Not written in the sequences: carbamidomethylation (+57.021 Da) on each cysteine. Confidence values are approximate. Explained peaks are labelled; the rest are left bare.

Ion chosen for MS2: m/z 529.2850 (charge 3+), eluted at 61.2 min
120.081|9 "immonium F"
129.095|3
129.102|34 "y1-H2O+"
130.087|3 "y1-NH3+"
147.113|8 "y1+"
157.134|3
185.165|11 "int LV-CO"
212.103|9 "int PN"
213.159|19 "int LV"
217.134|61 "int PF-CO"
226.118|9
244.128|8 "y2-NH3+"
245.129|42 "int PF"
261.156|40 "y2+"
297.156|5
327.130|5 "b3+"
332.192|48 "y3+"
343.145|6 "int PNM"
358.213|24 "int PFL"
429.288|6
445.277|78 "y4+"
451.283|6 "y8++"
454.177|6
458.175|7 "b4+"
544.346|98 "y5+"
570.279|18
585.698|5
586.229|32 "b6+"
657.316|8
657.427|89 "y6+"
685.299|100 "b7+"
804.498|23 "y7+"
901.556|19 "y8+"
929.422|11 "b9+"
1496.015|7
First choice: DPNMAGVPFLVLANK (confidence 99%)
Molecular formula: C72H116N18O20S
Matched intensity: 92%
Protein match: ADP-ribosylation factor-like protein 11 (ARL11, Q969Q4)
Position in protein: 109-123
Taxon: Homo sapiens
Precursor neutral mass: 1584.833 Da

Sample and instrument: organism=Homo sapiens. Fragmentation | HCD.